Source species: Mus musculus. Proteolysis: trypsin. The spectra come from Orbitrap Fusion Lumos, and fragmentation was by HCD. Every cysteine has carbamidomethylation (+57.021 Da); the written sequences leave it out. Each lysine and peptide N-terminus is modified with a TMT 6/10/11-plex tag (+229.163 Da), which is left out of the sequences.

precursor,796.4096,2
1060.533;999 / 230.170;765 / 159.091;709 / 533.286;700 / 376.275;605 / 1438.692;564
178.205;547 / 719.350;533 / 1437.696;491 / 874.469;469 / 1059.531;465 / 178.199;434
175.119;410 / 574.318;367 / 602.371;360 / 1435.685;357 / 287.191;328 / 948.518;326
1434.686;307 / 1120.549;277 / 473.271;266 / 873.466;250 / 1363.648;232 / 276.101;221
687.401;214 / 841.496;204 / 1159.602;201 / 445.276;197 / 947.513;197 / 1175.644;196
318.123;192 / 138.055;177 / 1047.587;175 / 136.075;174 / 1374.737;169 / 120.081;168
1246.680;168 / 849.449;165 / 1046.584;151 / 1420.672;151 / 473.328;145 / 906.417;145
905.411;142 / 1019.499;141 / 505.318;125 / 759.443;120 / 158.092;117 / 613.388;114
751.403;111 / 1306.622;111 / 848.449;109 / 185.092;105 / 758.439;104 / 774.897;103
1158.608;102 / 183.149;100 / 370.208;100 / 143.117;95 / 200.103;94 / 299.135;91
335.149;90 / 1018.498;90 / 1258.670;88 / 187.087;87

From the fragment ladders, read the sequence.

Precursor m/z = 796.4096, charge = 2+, neutral mass = 1590.805 Da.

y-ion ladder, read starting at the C-terminus, from H2O plus a proton (19.018):
y1 175.119: +156.101 = R
y2 335.149: +160.030 = C(+57.02)
y4 533.286: +198.137 = a mass that would fit V + V
y? 719.350: +186.064 = possibly W, or A + D, or E + G (order not shown)
y? 905.411: +186.061 = possibly W, or A + D, or E + G (order not shown)
y? 1018.498: +113.087 = L/I
End of the y ladder to MH+: 573.31 = residues not identified by this step

Start at 1.007 (a proton) and follow the b series from the N-terminus:
b1 287.191: +286.184 = G with the terminal +229.16
b2 473.271: +186.080 = W
b3 574.318: +101.047 = T
b4 687.401: +113.083 = L/I
b5 758.439: +71.038 = A
b6 873.466: +115.027 = D
b? 1059.531: +186.065 = possibly W, or A + D, or E + G (order not shown)
b? 1158.608: +99.077 = V
Last b -> MH+ - H2O (whole peptide): 415.19 = residues not identified by this step

The complement of y 335.149 lies 99.06 from b 1158.608: V

These singly charged ions give only part of the sequence: GWTLAD<gap 186.065>VVCR. I and L are not distinguished.

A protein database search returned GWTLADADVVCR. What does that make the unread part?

- AD: calculated 186.064, observed 186.065
Total: 1590.803 Da calculated, 1590.805 Da from the precursor.

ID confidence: secure, 99%
Ions assigned: 158.092 -> y(1)-NH3, 159.091 -> Imm-W, 175.119 -> y(1), 230.170 -> tag ion, 287.191 -> b(1), 318.123 -> y(2)-NH3, 335.149 -> y(2), 445.276 -> a(2), 473.271 -> b(2), 533.286 -> y(4), 574.318 -> b(3), 687.401 -> b(4), 719.350 -> y(6), 758.439 -> b(5), 873.466 -> b(6), 905.411 -> y(8), 906.417 -> y(8) M+1, 1018.498 -> y(9), 1059.531 -> b(8), 1158.608 -> b(9)